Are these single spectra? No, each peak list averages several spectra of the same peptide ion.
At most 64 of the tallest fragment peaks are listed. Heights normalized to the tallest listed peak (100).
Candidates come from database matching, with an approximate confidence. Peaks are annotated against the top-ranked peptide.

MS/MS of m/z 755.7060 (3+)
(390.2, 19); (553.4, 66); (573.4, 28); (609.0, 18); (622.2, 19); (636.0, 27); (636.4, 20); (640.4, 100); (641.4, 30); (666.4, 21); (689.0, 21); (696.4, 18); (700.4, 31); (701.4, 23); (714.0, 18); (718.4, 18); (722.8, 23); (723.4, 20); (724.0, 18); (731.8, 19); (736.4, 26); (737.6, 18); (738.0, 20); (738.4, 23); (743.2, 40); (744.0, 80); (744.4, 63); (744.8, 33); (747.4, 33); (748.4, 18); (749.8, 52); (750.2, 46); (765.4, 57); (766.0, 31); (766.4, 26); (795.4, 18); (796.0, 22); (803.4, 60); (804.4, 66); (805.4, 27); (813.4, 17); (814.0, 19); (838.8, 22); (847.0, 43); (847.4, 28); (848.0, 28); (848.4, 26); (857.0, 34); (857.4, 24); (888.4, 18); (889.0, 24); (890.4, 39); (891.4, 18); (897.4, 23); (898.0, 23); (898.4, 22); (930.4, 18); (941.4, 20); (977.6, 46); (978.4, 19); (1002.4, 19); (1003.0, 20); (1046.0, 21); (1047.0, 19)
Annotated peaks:
390.2  y3 +QSR
553.4  y4 +Y
640.4  y5 +S
803.4  y6 +Y
890.4  y7 +S
977.6  y8 +S
666.4  y12++
765.4  y14++ +PT
847.0  y15++ +Y
897.4  y16++ +T
573.4  b6
736.4  b7 +Y
813.4  b16++
857.0  b17++ +S
1046.0  b20++ +YQS
749.8  prec-H2O+++
641.4  y5 isotope
891.4  y7 isotope
978.4  y8 isotope
Putative peptide: ISTGITYPTPASVSSYSYQSR
Estimated confidence: near certain
Alternative assignments: none
Formula: C100H153N25O35 | Share of listed intensity explained: 38% | Cleavages seen: 11 of 20 | Order taken from the database: I1-I5, P8-T9, P10-V13, Q19-S20

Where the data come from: Derived from Danio rerio. Fragmented by CID. Fragment masses are of low resolution, good to about 0.5 m/z.